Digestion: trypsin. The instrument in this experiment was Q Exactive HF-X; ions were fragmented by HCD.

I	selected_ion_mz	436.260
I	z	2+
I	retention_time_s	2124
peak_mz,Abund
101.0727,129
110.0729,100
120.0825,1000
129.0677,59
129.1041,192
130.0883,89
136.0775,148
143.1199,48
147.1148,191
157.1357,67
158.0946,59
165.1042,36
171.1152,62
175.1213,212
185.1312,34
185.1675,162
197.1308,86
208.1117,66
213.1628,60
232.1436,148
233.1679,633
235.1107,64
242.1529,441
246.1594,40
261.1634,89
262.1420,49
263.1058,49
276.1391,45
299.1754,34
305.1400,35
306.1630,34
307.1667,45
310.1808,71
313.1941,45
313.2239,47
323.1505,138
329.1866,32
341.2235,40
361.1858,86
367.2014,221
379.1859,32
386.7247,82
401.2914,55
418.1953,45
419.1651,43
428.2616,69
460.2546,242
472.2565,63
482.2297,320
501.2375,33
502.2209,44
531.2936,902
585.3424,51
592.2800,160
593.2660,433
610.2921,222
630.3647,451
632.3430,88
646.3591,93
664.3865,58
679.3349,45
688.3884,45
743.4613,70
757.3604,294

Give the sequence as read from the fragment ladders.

The precursor is at m/z 436.260, its charge is 2+, and its neutral mass is 870.505 Da.

Starting from water plus a proton (19.018), the y series reads from the C-terminus:
y1 175.1213: +156.1035 = R
y2 232.1436: +57.0223 = G
y3 361.1858: +129.0422 = E
y4 460.2546: +99.0688 = V
y5 531.2936: +71.0390 = A
y6 630.3647: +99.0711 = V
From the end of the y ladder to the whole peptide (MH+): 241.15 = possibly L/I + Q

b series, read from the N-terminus, beginning at a proton (1.007):
b? 129.0677: +128.0604 = possibly Q, or A + G
b? 242.1529: +113.0852 = L/I
b? 341.2235: +99.0706 = V

These singly charged ions give only part of the sequence: <gap 128.0604>LVAVEGR. L is written for L/I.

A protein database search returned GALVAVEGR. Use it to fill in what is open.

- GA: calculated 128.059, observed 128.0604
Whole peptide: calculated 870.492 Da, measured 870.505.

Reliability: 99%
Peaks accounted for:
101.0727: a2
129.0677: b2
158.0946: y1-NH3
175.1213: y1
232.1436: y2
242.1529: b3
341.2235: b4
361.1858: y3
460.2546: y4
531.2936: y5
630.3647: y6